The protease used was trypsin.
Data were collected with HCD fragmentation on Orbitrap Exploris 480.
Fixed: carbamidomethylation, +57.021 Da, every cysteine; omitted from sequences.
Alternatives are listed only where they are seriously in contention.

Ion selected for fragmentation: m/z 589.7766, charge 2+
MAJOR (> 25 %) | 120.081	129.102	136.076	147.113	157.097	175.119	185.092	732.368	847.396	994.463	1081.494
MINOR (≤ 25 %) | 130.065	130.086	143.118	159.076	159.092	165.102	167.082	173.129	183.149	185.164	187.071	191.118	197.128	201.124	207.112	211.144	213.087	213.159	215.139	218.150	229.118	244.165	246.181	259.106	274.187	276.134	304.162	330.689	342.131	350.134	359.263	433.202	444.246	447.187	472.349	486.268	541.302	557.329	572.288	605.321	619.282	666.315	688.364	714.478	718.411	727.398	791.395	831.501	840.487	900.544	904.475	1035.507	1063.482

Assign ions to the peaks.
mz,ion
120.08,F immonium
157.10,a2
159.09,W immonium
167.08,b2-H2O
175.12,y1
185.09,b2
201.12,internal DL-CO
229.12,internal DL
304.16,y2
350.13,internal SFD
433.20,y3
447.19,b4
619.28,y4
732.37,y5
847.40,y6
994.46,y7
1063.48,y8-H2O
1081.49,y8

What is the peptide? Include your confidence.
PSFDLWEER - 99%